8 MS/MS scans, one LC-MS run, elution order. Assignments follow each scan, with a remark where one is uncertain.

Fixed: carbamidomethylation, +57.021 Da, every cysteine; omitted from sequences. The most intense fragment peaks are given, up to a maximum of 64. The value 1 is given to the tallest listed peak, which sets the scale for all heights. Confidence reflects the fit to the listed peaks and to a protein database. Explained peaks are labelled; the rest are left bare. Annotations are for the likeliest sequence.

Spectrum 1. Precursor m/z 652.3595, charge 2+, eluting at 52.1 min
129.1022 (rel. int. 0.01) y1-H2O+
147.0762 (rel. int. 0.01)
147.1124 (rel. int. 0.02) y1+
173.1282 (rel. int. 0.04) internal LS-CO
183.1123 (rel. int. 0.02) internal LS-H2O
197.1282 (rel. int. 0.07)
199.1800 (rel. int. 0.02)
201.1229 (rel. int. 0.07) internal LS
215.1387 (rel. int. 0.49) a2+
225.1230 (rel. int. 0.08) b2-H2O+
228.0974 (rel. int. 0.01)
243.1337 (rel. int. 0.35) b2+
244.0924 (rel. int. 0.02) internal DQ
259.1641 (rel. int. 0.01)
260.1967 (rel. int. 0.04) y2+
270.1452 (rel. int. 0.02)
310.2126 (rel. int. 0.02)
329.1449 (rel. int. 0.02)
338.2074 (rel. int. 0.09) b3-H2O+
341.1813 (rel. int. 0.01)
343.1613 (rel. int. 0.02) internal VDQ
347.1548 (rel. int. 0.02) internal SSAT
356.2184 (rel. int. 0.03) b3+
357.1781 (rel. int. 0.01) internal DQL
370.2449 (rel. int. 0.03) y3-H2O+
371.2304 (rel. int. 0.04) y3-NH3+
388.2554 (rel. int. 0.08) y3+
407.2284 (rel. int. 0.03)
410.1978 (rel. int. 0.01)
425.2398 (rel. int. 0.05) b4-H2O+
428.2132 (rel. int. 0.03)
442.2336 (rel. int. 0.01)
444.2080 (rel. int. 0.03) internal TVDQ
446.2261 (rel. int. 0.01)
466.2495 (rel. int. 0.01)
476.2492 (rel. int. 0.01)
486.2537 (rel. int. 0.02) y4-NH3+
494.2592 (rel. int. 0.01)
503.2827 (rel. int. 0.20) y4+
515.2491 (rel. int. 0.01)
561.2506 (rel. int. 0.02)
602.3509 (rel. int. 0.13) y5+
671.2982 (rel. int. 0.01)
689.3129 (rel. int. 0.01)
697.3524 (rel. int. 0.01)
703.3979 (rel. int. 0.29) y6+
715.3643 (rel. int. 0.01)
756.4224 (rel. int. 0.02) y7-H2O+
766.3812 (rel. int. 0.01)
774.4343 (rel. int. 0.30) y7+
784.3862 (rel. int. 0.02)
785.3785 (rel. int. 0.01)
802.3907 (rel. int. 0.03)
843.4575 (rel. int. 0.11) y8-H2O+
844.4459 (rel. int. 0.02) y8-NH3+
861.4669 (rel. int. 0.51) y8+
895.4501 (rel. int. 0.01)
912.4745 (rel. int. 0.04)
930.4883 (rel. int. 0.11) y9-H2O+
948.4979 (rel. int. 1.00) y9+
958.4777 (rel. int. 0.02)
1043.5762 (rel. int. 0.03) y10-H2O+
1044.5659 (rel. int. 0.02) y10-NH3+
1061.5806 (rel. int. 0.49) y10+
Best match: ELLSSATVDQLK - 99%
Mods: none | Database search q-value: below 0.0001 | Measured neutral mass: 1302.704 Da

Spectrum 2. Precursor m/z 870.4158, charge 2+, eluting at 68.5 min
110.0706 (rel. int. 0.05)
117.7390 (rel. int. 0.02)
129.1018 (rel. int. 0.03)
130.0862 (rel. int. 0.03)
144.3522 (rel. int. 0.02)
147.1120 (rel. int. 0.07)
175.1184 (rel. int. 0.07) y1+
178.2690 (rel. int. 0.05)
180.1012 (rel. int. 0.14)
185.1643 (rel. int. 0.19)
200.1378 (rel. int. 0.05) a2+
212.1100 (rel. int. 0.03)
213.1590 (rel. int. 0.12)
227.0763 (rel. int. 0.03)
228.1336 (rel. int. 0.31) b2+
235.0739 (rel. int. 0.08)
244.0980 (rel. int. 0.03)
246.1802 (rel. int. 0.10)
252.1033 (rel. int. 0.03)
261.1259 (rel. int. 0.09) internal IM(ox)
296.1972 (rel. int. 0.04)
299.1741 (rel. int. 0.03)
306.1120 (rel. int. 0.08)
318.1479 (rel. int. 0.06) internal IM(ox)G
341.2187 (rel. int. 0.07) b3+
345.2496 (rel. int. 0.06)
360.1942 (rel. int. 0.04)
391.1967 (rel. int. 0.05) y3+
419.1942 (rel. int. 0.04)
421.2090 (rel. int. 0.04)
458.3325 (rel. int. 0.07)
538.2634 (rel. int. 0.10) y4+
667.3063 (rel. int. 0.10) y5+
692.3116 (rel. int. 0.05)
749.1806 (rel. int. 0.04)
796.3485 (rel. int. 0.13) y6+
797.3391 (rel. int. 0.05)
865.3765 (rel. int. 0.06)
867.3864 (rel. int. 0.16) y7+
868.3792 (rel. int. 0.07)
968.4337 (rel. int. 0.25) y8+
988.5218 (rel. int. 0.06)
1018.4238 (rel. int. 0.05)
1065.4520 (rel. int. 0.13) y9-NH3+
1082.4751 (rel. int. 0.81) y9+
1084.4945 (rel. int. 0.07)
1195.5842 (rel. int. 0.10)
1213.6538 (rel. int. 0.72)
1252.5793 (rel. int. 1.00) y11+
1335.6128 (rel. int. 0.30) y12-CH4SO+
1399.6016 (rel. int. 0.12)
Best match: LNIM(ox)GINTAEEFSER - 99%
Mods: oxidation on M4 | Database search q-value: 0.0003 | Measured neutral mass: 1738.817 Da

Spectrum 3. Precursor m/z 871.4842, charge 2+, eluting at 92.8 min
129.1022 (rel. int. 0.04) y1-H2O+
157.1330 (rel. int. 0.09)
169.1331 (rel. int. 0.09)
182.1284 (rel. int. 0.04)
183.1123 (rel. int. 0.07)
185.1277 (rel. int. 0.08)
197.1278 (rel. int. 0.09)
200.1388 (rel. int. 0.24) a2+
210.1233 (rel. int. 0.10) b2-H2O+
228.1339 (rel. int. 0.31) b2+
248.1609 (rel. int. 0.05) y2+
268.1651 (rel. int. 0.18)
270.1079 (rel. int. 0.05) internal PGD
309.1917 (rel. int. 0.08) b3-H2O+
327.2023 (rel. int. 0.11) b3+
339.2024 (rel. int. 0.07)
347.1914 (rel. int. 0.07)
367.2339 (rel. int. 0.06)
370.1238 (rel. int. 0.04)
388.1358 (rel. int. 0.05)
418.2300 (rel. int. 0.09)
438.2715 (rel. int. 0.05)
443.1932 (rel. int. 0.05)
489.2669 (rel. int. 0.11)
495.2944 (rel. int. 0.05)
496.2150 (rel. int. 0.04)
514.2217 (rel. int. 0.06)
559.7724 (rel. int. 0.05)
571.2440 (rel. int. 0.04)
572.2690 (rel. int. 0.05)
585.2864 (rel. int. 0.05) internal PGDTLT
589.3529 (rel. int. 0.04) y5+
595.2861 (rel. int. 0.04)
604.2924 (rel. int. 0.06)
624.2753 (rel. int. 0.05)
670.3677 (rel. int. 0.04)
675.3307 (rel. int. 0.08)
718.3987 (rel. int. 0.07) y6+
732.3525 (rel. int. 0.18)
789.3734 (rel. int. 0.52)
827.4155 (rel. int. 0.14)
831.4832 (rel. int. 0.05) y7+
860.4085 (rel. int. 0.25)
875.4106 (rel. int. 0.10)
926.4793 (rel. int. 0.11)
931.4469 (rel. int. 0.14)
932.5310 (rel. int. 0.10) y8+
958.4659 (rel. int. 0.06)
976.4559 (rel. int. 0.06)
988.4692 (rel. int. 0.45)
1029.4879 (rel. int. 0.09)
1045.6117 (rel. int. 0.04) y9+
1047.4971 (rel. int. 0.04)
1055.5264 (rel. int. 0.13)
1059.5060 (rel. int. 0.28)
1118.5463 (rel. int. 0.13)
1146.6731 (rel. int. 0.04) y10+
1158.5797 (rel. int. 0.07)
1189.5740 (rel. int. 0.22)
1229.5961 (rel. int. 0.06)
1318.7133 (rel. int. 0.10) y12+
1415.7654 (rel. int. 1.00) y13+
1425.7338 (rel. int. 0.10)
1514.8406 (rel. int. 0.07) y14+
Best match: QVVPGDTLTLEVEITK - 99%
Mods: none | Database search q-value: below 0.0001 | Measured neutral mass: 1740.954 Da

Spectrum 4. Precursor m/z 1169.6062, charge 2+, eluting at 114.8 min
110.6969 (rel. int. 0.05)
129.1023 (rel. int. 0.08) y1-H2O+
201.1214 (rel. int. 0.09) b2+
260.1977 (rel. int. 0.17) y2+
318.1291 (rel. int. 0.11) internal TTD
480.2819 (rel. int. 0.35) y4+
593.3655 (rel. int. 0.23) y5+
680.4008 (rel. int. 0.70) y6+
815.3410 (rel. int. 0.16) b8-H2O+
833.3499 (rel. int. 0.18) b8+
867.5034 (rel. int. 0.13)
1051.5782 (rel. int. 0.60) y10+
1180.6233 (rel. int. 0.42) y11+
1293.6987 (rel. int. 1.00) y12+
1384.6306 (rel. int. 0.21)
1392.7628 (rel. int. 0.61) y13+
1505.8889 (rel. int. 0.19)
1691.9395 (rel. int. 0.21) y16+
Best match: LSTTDEGELVIEGQSVSLGYLK - 99%
Mods: none | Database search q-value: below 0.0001 | Measured neutral mass: 2337.198 Da

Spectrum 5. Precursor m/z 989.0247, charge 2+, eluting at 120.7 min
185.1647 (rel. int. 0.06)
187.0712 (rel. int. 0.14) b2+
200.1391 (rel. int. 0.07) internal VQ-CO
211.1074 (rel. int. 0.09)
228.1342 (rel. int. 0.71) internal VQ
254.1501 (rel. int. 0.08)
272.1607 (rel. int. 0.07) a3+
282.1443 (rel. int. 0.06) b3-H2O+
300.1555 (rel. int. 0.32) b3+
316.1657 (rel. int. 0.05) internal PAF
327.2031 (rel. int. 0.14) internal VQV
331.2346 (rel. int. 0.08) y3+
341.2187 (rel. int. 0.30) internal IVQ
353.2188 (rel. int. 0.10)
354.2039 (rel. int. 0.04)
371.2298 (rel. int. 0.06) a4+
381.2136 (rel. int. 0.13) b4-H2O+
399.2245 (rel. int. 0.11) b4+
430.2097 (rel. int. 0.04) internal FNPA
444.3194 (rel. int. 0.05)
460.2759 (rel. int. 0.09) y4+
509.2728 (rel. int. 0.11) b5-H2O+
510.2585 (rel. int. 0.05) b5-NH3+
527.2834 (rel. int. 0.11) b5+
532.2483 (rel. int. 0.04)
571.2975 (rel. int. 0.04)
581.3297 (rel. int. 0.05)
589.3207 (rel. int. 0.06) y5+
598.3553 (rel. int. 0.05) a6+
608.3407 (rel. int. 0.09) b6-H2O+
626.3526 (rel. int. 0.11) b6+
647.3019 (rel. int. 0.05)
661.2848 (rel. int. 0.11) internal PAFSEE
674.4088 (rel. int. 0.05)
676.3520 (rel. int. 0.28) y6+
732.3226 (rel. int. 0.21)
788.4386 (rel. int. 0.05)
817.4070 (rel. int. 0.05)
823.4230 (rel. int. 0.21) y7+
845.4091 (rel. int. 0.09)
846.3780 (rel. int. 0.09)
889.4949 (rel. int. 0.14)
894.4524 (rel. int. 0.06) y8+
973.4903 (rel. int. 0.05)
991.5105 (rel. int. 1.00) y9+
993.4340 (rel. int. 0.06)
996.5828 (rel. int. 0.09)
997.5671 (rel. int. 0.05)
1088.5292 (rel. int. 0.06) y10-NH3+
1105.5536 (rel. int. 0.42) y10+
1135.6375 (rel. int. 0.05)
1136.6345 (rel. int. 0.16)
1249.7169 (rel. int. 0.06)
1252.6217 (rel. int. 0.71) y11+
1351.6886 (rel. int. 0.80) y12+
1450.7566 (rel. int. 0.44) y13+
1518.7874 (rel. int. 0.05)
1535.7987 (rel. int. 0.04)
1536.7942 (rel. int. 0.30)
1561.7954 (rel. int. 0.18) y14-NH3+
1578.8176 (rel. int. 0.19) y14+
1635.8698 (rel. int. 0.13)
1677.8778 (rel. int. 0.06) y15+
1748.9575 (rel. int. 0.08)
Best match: EGIVQVVFNPAFSEEALK - 99%
Mods: none | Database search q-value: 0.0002 | Measured neutral mass: 1976.035 Da

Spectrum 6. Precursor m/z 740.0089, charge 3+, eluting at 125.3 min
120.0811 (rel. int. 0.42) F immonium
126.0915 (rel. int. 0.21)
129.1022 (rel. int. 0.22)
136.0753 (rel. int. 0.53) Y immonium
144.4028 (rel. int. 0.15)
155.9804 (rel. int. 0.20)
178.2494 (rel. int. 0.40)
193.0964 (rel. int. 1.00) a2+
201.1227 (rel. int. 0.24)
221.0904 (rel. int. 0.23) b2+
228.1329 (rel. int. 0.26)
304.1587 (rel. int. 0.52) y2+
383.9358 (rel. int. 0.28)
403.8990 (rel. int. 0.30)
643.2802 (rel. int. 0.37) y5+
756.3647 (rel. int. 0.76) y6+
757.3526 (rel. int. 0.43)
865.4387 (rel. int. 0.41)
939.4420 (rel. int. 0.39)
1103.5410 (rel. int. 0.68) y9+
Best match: GYDDLQFFESFILHSDER - 90%
Mods: none | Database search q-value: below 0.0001 | Measured neutral mass: 2217.005 Da

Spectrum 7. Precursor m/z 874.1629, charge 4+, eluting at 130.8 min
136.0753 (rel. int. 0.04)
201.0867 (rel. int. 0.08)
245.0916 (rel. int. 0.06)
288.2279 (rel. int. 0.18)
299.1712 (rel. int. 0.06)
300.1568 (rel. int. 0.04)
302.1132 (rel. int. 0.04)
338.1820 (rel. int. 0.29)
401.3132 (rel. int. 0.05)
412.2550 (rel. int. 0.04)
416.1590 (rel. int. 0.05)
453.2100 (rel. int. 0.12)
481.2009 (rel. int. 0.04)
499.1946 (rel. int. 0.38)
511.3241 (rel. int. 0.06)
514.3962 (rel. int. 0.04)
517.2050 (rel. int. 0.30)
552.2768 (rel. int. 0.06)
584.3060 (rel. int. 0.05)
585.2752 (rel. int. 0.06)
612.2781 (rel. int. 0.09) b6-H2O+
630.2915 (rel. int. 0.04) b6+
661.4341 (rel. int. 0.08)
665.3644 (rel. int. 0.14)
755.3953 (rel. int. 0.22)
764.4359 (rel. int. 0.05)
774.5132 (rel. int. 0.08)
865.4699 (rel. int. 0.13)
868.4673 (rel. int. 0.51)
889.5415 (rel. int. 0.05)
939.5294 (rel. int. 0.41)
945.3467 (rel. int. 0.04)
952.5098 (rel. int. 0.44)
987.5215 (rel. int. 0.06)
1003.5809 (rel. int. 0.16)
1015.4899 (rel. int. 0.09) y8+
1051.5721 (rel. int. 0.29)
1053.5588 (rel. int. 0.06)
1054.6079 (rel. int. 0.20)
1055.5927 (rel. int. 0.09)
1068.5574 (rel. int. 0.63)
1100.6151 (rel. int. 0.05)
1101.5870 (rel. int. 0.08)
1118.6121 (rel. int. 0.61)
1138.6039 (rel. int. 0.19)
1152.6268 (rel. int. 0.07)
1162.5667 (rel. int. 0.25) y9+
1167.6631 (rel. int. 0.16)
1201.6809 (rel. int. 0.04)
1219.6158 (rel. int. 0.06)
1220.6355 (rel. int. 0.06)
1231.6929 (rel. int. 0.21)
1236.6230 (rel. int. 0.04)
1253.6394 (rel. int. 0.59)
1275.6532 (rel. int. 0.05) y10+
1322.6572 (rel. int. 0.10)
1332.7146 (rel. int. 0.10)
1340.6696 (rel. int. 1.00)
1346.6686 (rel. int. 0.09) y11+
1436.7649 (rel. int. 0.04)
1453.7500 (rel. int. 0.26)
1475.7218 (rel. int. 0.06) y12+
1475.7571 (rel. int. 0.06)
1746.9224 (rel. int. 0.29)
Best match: DAVNMVEAGASEITEQEMLEAIFFGHEEIQR - 60%
Measured neutral mass: 3492.622 Da

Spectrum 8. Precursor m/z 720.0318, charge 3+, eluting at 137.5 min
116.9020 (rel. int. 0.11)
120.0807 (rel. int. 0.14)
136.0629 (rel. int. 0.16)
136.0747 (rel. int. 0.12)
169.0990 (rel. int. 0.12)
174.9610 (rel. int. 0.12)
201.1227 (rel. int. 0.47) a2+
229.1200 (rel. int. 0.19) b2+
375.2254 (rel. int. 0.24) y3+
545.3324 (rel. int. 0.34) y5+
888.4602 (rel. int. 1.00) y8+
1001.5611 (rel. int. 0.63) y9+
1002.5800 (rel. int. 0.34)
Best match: DIENNTIEEVLDEVGLLDK - 90%
Mods: none | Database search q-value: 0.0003 | Measured neutral mass: 2157.074 Da

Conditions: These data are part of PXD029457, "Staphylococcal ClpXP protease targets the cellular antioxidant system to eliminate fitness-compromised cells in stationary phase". This one is from Staphylococcus aureus. The peptides result from digestion with trypsin. Data acquired on Orbitrap Fusion Lumos.